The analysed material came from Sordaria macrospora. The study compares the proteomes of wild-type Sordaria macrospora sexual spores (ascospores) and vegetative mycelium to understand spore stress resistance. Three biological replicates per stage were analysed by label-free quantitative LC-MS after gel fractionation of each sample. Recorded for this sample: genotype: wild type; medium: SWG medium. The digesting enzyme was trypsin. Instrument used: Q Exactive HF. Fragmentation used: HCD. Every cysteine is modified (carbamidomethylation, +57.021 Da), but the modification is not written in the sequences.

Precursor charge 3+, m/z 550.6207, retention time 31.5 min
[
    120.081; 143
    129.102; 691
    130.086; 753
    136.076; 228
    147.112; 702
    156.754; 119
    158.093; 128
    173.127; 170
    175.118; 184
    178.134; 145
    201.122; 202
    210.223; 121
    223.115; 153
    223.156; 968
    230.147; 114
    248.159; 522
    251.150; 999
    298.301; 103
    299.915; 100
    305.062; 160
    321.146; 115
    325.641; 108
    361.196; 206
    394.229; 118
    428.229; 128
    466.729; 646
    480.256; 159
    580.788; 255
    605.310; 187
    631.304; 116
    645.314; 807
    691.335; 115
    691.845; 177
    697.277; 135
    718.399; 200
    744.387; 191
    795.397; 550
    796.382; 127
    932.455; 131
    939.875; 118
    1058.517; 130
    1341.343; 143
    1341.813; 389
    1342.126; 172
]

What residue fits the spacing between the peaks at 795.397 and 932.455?
A difference of 137.058 is observed; it matches histidine (H), residue mass 137.059.

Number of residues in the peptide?
Residue count: 14.

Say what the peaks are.
147.112 y1 +K, 248.159 y2 +T, 605.310 y5 +DEI, 718.399 y6 +I, 428.229 y7++ +H, 251.150 b2 +HL, 480.256 b4 +QT, 795.397 b7 +LSD, 932.455 b8 +H, 466.729 b8++, 580.788 b10++ +ID, 645.314 b11++ +E, 129.102 y1-H2O, 130.086 y1-NH3, 230.147 y2-H2O, 691.845 y12-NH3++, 361.196 b3-H2O, 223.156 a2, 173.127 int LS-CO, 201.122 int LS

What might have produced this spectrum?
HLQTLSDHIDEITK (99%)

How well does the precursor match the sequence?
Error in ppm: -1.1 (calculated m/z 550.6213).